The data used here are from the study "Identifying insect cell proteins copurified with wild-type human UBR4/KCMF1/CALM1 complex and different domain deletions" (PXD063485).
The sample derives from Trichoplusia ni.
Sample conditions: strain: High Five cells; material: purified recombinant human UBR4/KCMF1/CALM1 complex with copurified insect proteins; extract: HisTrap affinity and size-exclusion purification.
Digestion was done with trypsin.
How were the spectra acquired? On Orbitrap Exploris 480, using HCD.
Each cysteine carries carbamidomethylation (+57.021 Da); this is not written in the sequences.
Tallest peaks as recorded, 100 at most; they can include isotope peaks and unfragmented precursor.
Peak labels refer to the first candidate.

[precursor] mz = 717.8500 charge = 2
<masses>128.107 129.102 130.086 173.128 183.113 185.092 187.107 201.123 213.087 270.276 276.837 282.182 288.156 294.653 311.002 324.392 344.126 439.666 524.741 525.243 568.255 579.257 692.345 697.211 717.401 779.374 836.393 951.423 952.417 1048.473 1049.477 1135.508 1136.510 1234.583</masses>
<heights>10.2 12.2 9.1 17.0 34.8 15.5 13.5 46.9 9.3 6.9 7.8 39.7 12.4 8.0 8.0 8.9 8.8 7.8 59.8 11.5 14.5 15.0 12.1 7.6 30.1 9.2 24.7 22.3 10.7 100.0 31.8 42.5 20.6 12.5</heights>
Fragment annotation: 579.257 (y6), 692.345 (y7 +L), 779.374 (y8 +S), 836.393 (y9 +G), 951.423 (y10 +D), 1048.473 (y11 +P), 524.741 (y11(2+)), 1135.508 (y12 +S), 568.255 (y12(2+)), 1234.583 (y13 +V), 201.123 (b2 +VT), 129.102 (y1-H2O), 130.086 (y1-NH3), 187.107 (y2-NH3), 183.113 (b2-H2O), 282.182 (b3-H2O), 173.128 (a2), 185.092 (int SP), 213.087 (int PD), 288.156 (int TVS), 525.243 (y11(2+) iso1), 1049.477 (y11 iso1), 1136.510 (y12 iso1)
Possible peptides:
1. VTVSPDGSLCASGGK | 99%
Modified residues: only the fixed ones | Theoretical neutral mass: 1433.6820 Da | Observed mass: 1433.685 Da